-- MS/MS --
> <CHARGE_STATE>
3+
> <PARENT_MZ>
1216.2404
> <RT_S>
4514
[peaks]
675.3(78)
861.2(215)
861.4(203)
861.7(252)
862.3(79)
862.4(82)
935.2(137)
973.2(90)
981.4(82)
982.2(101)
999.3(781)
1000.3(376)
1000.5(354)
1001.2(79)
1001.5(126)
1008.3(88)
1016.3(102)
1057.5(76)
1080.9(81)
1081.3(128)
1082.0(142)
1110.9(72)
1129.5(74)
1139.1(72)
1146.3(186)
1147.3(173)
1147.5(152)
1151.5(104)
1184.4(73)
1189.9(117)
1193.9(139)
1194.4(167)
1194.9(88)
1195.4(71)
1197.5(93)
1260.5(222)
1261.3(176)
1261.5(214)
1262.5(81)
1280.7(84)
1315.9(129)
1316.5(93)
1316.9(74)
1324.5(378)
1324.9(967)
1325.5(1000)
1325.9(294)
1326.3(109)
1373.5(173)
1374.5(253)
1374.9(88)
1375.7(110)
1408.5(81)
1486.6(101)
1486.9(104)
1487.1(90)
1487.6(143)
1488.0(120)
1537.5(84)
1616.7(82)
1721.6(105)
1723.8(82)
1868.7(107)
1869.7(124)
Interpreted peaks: 675.3: y5; 999.3: y8; 1146.3: y9; 1260.5: y10; 1373.5: y11; 1184.4: y19 2+; 1000.5: y23 3+; 1151.5: b6; 1280.7: b7; 1408.5: b8; 1721.6: b11; 861.2: b11 2+; 1868.7: b12; 1016.3: b13 2+; 1081.3: b14 2+; 1194.4: b16 2+; 1324.9: b18 2+; 1486.9: b21 2+; 981.4: y8-H2O; 1129.5: y9-NH3; 1110.9: y18-H2O 2+; 1000.3: y8 13C; 1261.3: y10 13C; 1869.7: b12 13C
First choice: (tmtpro)-DNNFNK(glut)EQQNAFYEILNM(ox)PNLNEEQR (prob. 40%)

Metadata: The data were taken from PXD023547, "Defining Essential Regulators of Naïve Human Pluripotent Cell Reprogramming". The origin of the sample is Homo sapiens. Recorded for this sample: material: pluripotent stem cell chromatin; extract: anti-PCGF3+5 chromatin immunoprecipitation (RIME). The proteins underwent trypsin digestion. Fragmentation: CID; instrument: Orbitrap Fusion Lumos. Low-resolution MS/MS; allow 0.5 m/z on fragment masses.